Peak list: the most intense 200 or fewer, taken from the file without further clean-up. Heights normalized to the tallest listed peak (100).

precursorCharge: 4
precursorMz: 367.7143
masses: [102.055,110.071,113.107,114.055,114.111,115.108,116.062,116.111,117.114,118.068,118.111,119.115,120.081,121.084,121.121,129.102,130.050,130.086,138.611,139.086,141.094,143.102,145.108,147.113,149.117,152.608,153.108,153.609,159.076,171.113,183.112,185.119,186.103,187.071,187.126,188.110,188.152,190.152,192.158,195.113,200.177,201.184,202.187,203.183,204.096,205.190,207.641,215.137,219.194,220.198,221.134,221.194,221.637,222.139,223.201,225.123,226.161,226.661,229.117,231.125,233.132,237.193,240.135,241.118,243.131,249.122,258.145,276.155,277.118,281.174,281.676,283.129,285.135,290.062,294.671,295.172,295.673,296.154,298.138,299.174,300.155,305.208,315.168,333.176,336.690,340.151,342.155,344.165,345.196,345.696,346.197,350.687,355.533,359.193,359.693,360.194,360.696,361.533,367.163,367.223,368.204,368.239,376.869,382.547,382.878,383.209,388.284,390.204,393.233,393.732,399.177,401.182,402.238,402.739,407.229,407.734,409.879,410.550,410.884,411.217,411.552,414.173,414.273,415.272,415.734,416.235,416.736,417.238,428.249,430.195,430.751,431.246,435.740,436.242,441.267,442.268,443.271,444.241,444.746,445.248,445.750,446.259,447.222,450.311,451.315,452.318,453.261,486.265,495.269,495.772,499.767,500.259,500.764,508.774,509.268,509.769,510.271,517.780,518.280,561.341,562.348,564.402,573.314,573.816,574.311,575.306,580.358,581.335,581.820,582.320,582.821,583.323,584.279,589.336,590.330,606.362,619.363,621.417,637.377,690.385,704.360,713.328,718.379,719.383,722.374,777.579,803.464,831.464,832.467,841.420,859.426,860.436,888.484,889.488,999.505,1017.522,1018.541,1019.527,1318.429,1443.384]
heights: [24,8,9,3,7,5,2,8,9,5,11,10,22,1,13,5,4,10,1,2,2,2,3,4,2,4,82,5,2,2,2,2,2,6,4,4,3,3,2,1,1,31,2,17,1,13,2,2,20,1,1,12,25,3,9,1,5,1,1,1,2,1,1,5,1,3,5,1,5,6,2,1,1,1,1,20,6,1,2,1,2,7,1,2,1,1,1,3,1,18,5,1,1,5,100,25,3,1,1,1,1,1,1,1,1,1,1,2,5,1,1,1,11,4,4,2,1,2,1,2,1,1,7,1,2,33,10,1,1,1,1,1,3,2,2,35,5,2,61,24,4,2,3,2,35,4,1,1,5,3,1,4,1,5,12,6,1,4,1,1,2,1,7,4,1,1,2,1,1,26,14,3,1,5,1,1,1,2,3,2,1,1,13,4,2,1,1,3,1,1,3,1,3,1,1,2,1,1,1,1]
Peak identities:
| m/z | ion |
|---|---|
| 451.315 | y1 +K(+304.21) |
| 226.161 | y1^2+ |
| 580.358 | y2 +E |
| 637.377 | y3 +G |
| 442.268 | b1 +(+304.21)-H |
| 221.637 | b1^2+ |
| 589.336 | b2 +F |
| 295.172 | b2^2+ |
| 718.379 | b3 +E |
| 359.693 | b3^2+ |
| 831.464 | b4 +L |
| 416.235 | b4^2+ |
| 888.484 | b5 +G |
| 444.746 | b5^2+ |
| 1017.522 | b6 +E |
| 509.268 | b6^2+ |
| 562.348 | y2-H2O |
| 619.363 | y3-H2O |
| 431.246 | y5-H2O^2+ |
| 350.687 | b3-H2O^2+ |
| 407.229 | b4-H2O^2+ |
| 435.740 | b5-H2O^2+ |
| 999.505 | b6-H2O |
| 500.259 | b6-H2O^2+ |
| 414.273 | a1 |
| 561.341 | a2 |
| 690.385 | a3 |
| 803.464 | a4 |
| 159.076 | GE-CO internal |
| 171.113 | LG internal |
| 187.071 | GE internal |
| 215.137 | EL-CO internal |
| 225.123 | EL-H2O internal |
| 243.131 | EL internal |
| 249.122 | FE-CO internal |
| 277.118 | FE internal |
| 300.155 | ELG internal |
| 447.222 | FELG internal |
| 102.055 | immonium E |
| 110.071 | immonium H |
| 113.107 | tag reporter |
| 114.111 | tag reporter |
| 115.108 | tag reporter |
| 116.111 | tag reporter |
| 117.114 | tag reporter |
| 118.111 | tag reporter |
| 119.115 | tag reporter |
| 121.121 | tag reporter |
| 222.139 | b1^2+ M+1 |
| 226.661 | y1^2+ M+1 |
| 295.673 | b2^2+ M+1 |
| 360.194 | b3^2+ M+1 |
| 360.696 | b3^2+ M+2 |
| 407.734 | b4-H2O^2+ M+1 |
| 416.736 | b4^2+ M+1 |
| 417.238 | b4^2+ M+2 |
| 436.242 | b5-H2O^2+ M+1 |
| 443.271 | b1 M+1 |
| 445.248 | b5^2+ M+1 |
| 445.750 | b5^2+ M+2 |
| 452.318 | y1 M+1 |
| 500.764 | b6-H2O^2+ M+1 |
| 509.769 | b6^2+ M+1 |
| 510.271 | b6^2+ M+2 |
| 719.383 | b3 M+1 |
| 832.467 | b4 M+1 |
| 889.488 | b5 M+1 |
Best hit: (+304.21)-HFELGEK(+304.21), 99%
Mods: an iTRAQ 8-plex tag on the N-terminus and an iTRAQ 8-plex tag on K7; Calculated mass: 1466.8343 Da; Intensity explained: 54%; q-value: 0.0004; From protein: 60S ribosomal protein L44 (PTTT1_LOCUS53176, A0A8J9SIS5); Position in protein: 89-95; Precursor neutral mass: 1466.828 Da

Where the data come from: Sample from Phaeodactylum tricornutum. Recorded for this sample: material: cells. Proteolysis: trypsin. These spectra were measured on LTQ Orbitrap Velos.